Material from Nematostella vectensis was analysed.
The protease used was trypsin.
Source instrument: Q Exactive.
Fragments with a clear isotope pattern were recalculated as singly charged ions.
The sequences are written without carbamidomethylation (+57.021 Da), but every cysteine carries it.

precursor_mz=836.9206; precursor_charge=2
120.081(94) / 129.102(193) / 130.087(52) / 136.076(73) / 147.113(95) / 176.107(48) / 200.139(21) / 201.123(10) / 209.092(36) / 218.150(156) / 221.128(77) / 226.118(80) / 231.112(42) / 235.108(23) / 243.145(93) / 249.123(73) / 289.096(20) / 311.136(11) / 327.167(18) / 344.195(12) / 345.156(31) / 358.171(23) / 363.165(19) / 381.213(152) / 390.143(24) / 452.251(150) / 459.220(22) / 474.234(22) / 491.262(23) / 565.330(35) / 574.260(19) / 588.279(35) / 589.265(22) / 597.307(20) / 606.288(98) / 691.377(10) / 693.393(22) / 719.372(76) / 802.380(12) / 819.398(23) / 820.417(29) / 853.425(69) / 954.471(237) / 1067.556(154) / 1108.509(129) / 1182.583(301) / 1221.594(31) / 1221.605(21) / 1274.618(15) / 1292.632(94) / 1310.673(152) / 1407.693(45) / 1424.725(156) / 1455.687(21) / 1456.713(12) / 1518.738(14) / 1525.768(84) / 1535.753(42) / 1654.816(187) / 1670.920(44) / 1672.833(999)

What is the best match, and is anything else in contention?
FTNKDITCQIAYAK [0.99]

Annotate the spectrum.
1672.83 p; 1182.58 y10; 954.47 y8; 129.10 y1-18; 1424.73 y12; 218.15 y2; 1067.56 y9; 1310.67 y11; 381.21 y3; 452.25 y4; 1108.51 b9; 606.29 b5; 147.11 y1; 1292.63 b11; 120.08 immonium F; 243.15 NK internal; 1525.77 y13; 221.13 a2; 719.37 b6; 136.08 immonium Y; 249.12 b2; 853.43 y7; 130.09 y1-17; 1407.69 y12-17; 231.11 b2-18; 565.33 y5; 588.28 b5-18; 1221.59 b10; 345.16 b3-18; 820.42 b7; 390.14 TCQ internal; 358.17 NKD internal; 491.26 b4; 235.11 AY internal; 693.39 y6; 459.22 TNKD internal; 589.27 b5-17; 474.23 b4-17; 1455.69 b12; 200.14 y2-18; 289.10 CQ internal; 363.17 b3; 1274.62 b11-18; 344.20 TNK internal; 691.38 a6; 201.12 y2-17

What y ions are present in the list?
y1, y2, y3, y4, y5, y6, y7, y8, y9, y10, y11, y12 and y13.

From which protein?
Large ribosomal subunit protein uL18 (NEMVEDRAFT_v1g236834, A7S1I9), residues 55 to 68.

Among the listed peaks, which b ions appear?
b2, b3, b4, b5, b6, b7, b9, b10, b11 and b12.